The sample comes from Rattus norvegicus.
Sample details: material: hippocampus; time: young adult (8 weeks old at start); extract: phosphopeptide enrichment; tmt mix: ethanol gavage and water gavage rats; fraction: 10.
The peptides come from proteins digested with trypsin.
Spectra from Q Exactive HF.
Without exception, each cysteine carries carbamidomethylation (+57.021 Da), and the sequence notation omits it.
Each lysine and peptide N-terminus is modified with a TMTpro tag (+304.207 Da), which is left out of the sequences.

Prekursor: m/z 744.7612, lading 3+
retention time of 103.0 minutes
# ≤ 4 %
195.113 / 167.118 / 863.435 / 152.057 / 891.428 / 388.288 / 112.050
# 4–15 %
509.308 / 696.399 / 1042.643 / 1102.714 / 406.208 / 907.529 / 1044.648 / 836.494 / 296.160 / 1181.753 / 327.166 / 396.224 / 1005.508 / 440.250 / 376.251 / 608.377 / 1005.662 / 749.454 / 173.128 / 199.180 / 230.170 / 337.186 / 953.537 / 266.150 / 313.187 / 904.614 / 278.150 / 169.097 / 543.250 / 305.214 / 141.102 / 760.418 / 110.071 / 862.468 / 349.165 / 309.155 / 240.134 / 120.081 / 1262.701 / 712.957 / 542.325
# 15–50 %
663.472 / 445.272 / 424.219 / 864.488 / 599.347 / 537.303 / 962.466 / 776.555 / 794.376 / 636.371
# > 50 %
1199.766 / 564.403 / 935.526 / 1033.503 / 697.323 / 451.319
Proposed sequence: AS(ph)PGPPAAPPTQLVLK (0.99)
Molecular formula: C87[13C]14H169N20[15N]4O29P
Monoisotopic mass: 2231.2576 Da
Error: +1.9 ppm
Source protein: ubiquitinyl hydrolase 1 (Otud7a, A0ABK0LYK0)
Location: 719-734
Order not fixed by the main ion series: P3-G4
Explained peaks: 1199.766 -> y8, 564.403 -> y2, 935.526 -> b8-H3PO4, 1033.503 -> b8, 697.323 -> b4, 451.319 -> y1, 663.472 -> y3, 445.272 -> b2-H3PO4, 424.219 -> internal PPTQ, 864.488 -> b7-H3PO4, 599.347 -> b4-H3PO4, 537.303 -> internal PPTQL, 962.466 -> b7, 776.555 -> y4, 794.376 -> b5, 636.371 -> internal PPTQLV, 696.399 -> b5-H3PO4, 1102.714 -> y7, 296.160 -> internal PPT, 1181.753 -> y8-H2O, 327.166 -> internal PTQ, 1005.508 -> a8, 440.250 -> internal PTQL, 376.251 -> b1, 1005.662 -> y6, 337.186 -> internal PPAA, 266.150 -> internal PPA, 904.614 -> y5, 278.150 -> internal PPT-H2O, 169.097 -> internal PA, 543.250 -> b2, 305.214 -> tag ion, 141.102 -> internal PA-CO, 309.155 -> internal PTQ-H2O, 240.134 -> internal PAA, 542.325 -> b3-H3PO4, 195.113 -> internal PP, 167.118 -> internal PP-CO, 863.435 -> a6, 891.428 -> b6